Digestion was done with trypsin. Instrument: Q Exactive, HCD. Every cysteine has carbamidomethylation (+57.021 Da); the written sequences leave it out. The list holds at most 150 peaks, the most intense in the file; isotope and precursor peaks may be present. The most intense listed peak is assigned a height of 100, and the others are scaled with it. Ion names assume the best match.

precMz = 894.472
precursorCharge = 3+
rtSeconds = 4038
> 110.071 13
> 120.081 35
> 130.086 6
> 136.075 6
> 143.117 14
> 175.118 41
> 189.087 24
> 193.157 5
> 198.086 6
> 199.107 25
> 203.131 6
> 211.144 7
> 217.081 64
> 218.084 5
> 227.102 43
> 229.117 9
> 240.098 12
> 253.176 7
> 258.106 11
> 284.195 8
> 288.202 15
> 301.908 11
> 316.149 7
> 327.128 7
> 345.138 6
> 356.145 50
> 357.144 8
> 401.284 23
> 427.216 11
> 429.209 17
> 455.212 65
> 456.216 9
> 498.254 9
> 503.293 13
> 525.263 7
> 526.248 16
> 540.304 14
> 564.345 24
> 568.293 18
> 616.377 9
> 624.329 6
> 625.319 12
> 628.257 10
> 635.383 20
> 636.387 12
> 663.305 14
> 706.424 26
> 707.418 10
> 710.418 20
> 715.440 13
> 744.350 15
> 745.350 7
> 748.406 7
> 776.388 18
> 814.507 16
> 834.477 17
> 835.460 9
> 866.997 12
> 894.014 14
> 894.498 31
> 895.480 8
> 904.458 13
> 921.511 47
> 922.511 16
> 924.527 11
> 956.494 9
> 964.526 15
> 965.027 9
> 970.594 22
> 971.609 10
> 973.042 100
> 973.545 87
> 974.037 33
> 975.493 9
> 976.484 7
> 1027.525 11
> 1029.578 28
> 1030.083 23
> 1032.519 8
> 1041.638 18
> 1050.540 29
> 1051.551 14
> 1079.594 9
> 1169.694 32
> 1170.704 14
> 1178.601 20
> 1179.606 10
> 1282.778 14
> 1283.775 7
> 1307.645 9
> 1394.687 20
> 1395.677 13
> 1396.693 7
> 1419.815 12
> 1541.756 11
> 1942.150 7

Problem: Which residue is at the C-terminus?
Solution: That is arginine (R).

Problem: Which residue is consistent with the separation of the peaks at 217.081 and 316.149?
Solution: The separation is 99.068, consistent with valine (V) at residue mass 99.068.

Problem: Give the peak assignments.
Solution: 175.12 = y1, 288.20 = y2, 401.28 = y3, 564.35 = y4, 635.38 = y5, 706.42 = y6, 834.48 = y7, 921.51 = y8, 1050.54 = y9, 1178.60 = y10, 1307.65 = y11, 1394.69 = y12, 1541.76 = y13, 217.08 = b2, 316.15 = b3, 744.35 = b8, 956.49 = b10, 1027.53 = b11, 904.46 = y16-NH3^2, 628.26 = b7-NH3, 189.09 = a2, 284.20 = internal LVA, 327.13 = internal SEQ-H2O, 345.14 = internal SEQ, 120.08 = imm. F, 136.08 = imm. Y, 218.08 = b2+i, 636.39 = y5+i, 745.35 = b8+i, 922.51 = y8+i, 1051.55 = y9+i, 1179.61 = y10+i

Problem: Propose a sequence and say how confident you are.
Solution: SEVSGANVLVAIFSEQESQAAYLLR
Estimated confidence: high

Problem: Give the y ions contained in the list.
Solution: y1, y2, y3, y4, y5, y6, y7, y8, y9, y10, y11, y12 and y13.

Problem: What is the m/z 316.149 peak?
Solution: You are looking at b3 at m/z 316.149, which corresponds to the first 3 residues (SEV), charge 1+.